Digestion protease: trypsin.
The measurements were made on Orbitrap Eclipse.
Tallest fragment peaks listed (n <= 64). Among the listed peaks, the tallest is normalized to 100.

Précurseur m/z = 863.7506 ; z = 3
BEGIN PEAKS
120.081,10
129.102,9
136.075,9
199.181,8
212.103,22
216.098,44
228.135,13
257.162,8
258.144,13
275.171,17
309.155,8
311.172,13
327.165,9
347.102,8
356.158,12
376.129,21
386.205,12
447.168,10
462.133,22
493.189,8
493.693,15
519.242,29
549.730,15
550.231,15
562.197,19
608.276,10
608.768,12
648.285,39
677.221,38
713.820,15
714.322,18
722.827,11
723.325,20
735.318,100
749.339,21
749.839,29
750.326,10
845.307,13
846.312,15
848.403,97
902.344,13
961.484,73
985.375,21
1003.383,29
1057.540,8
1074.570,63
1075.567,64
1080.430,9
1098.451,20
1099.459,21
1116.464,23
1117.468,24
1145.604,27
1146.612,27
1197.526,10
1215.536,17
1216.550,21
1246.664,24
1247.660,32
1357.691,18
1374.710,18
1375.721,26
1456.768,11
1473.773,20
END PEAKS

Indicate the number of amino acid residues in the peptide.
Length: 24 residues.

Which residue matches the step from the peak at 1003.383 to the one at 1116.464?
Between the peaks lies a gap of 113.081, matching leucine or isoleucine (L/I), for which the residue mass is 113.084.

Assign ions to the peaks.
* 735.318 = y6
* 848.403 = y7
* 961.484 = y8
* 1075.567 = y9 M+1
* 1074.570 = y9
* 216.098 = b2
* 648.285 = y5
* 677.221 = b6
* 1247.660 = y11 M+1
* 519.242 = y4
* 1003.383 = b10
* 1146.612 = y10 M+1
* 1145.604 = y10
* 1375.721 = y12 M+1
* 1117.468 = b11 M+1
* 1246.664 = y11
* 1116.464 = b11
* 462.133 = int. C[+57.0215]ADD
* 985.375 = b10-H2O
* 376.129 = b3
* 1099.459 = b11-H2O M+1
* 1098.451 = b11-H2O
* 1473.773 = y13
* 562.197 = b5
* 1357.691 = y12-NH3
* 1374.710 = y12
* 275.171 = y2
* 1215.536 = b12
* 258.144 = y2-NH3
* 902.344 = b9
* 845.307 = b8
* 228.135 = int. VQ
* 386.205 = y3-H2O
* 1456.768 = y13-NH3
* 447.168 = b4
* 1197.526 = b12-H2O
* 129.102 = y1-H2O
* 327.165 = int. PAGT
* 347.102 = int. C[+57.0215]AD
* 257.162 = y2-H2O
* 1057.540 = y9-NH3

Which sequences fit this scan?
SQC[+57.0215]ADDPAGTIVQTALILSEDEQK (confidence 99%)

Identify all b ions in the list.
b2, b3, b4, b5, b6, b8, b9, b10, b11 and b12.